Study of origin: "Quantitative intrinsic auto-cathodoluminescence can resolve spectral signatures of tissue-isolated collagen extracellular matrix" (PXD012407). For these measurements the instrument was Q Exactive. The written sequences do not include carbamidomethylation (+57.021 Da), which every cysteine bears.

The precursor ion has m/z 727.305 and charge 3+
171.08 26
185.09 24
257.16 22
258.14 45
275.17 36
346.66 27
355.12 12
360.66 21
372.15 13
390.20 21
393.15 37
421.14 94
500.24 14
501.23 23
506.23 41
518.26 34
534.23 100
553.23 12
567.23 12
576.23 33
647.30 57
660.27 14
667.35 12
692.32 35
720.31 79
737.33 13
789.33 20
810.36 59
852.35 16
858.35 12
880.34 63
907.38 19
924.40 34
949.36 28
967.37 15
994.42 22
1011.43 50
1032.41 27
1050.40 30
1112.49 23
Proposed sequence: (-17.03)-QDGHLWCSTTSNYEQDQK
Confidence: 0.99
Chemical formula: C91H130N26O35S
Monoisotopic mass: 2178.8913 Da
Marked peaks: 257.16 is y2-H2O | 258.14 is y2-NH3 | 275.17 is y2 | 360.66 is b6(2+) | 372.15 is internal QDQ | 390.20 is y3 | 393.15 is a4 | 421.14 is b4 | 500.24 is y4-H2O | 501.23 is y4-NH3 | 506.23 is a5 | 518.26 is y4 | 534.23 is b5 | 576.23 is b10-H2O(2+) | 647.30 is y5 | 692.32 is a6 | 720.31 is b6 | 810.36 is y6 | 852.35 is a7 | 880.34 is b7 | 907.38 is y7-NH3 | 924.40 is y7 | 949.36 is b8-H2O | 967.37 is b8 | 1011.43 is y8 | 1050.40 is b9-H2O | 1112.49 is y9